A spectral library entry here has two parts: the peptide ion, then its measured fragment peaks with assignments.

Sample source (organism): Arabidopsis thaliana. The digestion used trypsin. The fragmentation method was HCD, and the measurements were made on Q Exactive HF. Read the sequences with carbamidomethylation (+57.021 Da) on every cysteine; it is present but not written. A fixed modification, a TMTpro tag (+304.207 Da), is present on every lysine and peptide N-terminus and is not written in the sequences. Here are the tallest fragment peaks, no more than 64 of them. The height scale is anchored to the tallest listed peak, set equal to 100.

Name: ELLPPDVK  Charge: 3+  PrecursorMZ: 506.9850
    101.072,"16"
    102.056,"25" imm. E
    110.072,"11"
    120.081,"29"
    136.076,"82"
    140.071,"14"
    143.118,"25"
    147.113,"20"
    157.134,"11"
    171.113,"8"
    175.119,"20"
    185.092,"17"
    185.165,"25"
    189.124,"25"
    199.108,"14"
    212.103,"10"
    213.087,"34"
    213.160,"13"
    227.103,"15"
    229.118,"15"
    230.170,"34"
    260.198,"15"
    284.197,"11"
    305.214,"54" intact tag
    310.139,"15" int. PPD
    323.225,"26"
    342.203,"19"
    373.283,"10"
    376.252,"13"
    381.738,"18" y4++
    388.288,"18"
    390.304,"20"
    392.246,"12"
    393.251,"20"
    396.224,"9"
    404.283,"24"
    406.262,"14" a1
    418.299,"56"
    430.265,"26" y5++
    434.257,"94" b1
    436.254,"13"
    451.320,"99" y1
    489.333,"10"
    495.292,"9"
    502.323,"13"
    503.351,"13"
    519.346,"23" a2
    547.342,"100" b2
    550.389,"39" y2
    566.326,"11"
    601.395,"21"
    603.360,"18"
    604.361,"38"
    618.375,"21"
    624.334,"23"
    632.391,"10"
    632.433,"10" a3
    660.426,"51" b3
    665.416,"27" y3
    689.415,"27"
    703.434,"15"
    714.474,"10"
    737.419,"9"
    762.468,"34" y4
P(correct): 0.99

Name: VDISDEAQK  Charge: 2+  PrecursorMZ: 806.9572
    159.100,"4"
    173.149,"8"
    175.119,"8"
    178.166,"4"
    230.170,"72"
    232.177,"10"
    248.193,"4"
    305.214,"51" intact tag
    306.169,"4"
    376.250,"4"
    376.287,"30" a1
    388.287,"16"
    404.282,"59" b1
    420.241,"4"
    450.315,"4"
    451.319,"74" y1
    518.306,"6"
    519.310,"100" b2
    562.352,"9" y2-NH3
    565.361,"4"
    579.378,"31" y2
    604.399,"7" a3
    632.393,"30" b3
    650.414,"36" y3
    655.819,"5"
    663.824,"10"
    671.323,"5"
    676.839,"4"
    678.812,"6"
    679.312,"6"
    719.425,"15" b4
    761.446,"8" y4-H2O
    779.463,"30" y4
    797.949,"8" precursor-H2O++
    821.398,"4"
    825.398,"4"
    833.450,"4"
    834.451,"54" b5
    894.486,"12" y5
    935.500,"8" a6
    939.482,"5"
    963.494,"36" b6
    981.515,"24" y6
    1034.531,"25" b7
    1037.499,"4"
    1051.560,"5"
    1094.599,"22" y7
    1134.585,"5"
    1162.588,"22" b8
    1180.604,"9"
    1209.625,"20" y8
    1228.638,"4"
    1308.698,"8"
    1383.739,"11"
    1437.761,"7"
    1438.762,"9"
    1439.767,"9"
    1441.784,"4"
    1452.766,"10"
    1453.771,"17"
    1454.776,"19"
    1455.778,"36"
    1456.779,"51"
    1457.786,"63"
P(correct): 0.99

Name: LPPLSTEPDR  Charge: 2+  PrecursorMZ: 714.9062
    102.055,"6" imm. E
    110.072,"22"
    112.087,"6" imm. R-NH3
    120.081,"13"
    136.076,"10"
    158.093,"7" y1-NH3
    175.119,"73" y1
    183.150,"7" int. PL-CO
    198.077,"8"
    211.144,"5" int. PL
    213.087,"7" int. PD
    230.114,"15"
    230.171,"29"
    232.178,"7"
    246.157,"5"
    248.194,"7"
    258.180,"6"
    304.230,"10"
    305.214,"58" intact tag
    308.197,"9" int. PPL
    327.119,"6"
    370.173,"18" y3-NH3
    374.215,"7"
    376.286,"5"
    387.199,"53" y3
    388.288,"11"
    390.304,"59" a1
    395.228,"7" int. PPLS
    404.283,"12"
    417.296,"6"
    418.299,"100" b1
    451.320,"21"
    452.280,"12"
    468.279,"7"
    475.321,"6"
    506.260,"8" y9++
    508.342,"12"
    543.288,"6"
    551.311,"6"
    551.352,"7"
    597.325,"7"
    607.309,"8"
    617.291,"5" y5
    625.319,"22" int. PPLSTE
    704.321,"11" y6
    717.446,"5"
    788.487,"5"
    817.405,"5" y7
    837.399,"21"
    855.410,"7"
    914.458,"15" y8
    951.477,"8"
    993.500,"11" y9-H2O
    994.487,"20" y9-NH3
    1011.510,"95" y9
    1199.642,"6"
    1254.659,"7"
    1255.664,"8"
    1256.664,"9"
    1268.680,"8"
    1269.670,"20"
    1271.678,"37"
    1272.682,"45"
    1273.687,"59"
P(correct): 0.99